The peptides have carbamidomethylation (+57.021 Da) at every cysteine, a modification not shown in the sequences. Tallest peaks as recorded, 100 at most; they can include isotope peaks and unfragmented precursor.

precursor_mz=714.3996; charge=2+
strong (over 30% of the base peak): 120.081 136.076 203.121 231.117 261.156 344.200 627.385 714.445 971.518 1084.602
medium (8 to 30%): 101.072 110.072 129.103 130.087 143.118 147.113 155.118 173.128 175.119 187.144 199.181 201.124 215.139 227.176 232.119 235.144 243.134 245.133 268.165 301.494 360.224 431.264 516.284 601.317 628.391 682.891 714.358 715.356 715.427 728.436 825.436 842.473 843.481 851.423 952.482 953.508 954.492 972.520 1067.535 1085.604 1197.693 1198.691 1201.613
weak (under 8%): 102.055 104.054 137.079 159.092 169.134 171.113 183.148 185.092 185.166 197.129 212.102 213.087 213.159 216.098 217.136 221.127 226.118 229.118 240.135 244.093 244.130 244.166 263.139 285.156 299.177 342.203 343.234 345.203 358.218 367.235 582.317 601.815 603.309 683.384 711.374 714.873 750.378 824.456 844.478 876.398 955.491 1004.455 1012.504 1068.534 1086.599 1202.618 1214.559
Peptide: VMLLENTPVAVNK (0.99)
Formula: C63H110N16O19S
Monoisotopic mass: 1426.7854 Da
Mass error: -0.5 ppm
Intensity explained: 58%
Bonds covered: 10 of 12
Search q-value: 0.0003
Taxon: Gallus gallus
Precursor neutral mass: 1426.785 Da
Matched peaks:
b2: 231.117
a2: 203.121
y6: 627.385
y9: 971.518
b3: 344.200
y2: 261.156
y10: 1084.602
y1-H2O: 129.103
y8: 842.473
y1: 147.113
y9 13C: 972.520
LL-CO internal: 199.181
y4: 431.264
y10 13C: 1085.604
y11: 1197.693
LL internal: 227.176
y8 13C: 843.481
y6 13C: 628.391
y3: 360.224
y7: 728.436
y11 13C: 1198.691
y9-NH3: 954.492
y9-H2O: 953.508
LE internal: 243.134
b2 13C: 232.119
y1-NH3: 130.087
VA-CO internal: 143.118
ML internal: 245.133
PVA internal: 268.165
ML-CO internal: 217.136
imm. M: 104.054
y8-H2O: 824.456
PV internal: 197.129
PVAV internal: 367.235
NT internal: 216.098
PV-CO internal: 169.134
EN internal: 244.093
y8 13C2: 844.478
b3 13C: 345.203
AVN internal: 285.156
y10 13C2: 1086.599
VA internal: 171.113
y2-NH3: 244.130
imm. E: 102.055
MLL internal: 358.218
y9-NH3 13C: 955.491
Probable second peptide in the scan: LTFDTTFSPNTGK (2+, m/z 714.85): b2 215.139, y6 603.309, y7 750.378, y8 851.423, y9 952.482

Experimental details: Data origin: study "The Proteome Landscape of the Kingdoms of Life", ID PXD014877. Sample details: organism: Gallus gallus; fraction: high-pH fraction 7. The peptides result from digestion with trypsin. Instrument: Q Exactive (fragmentation by HCD).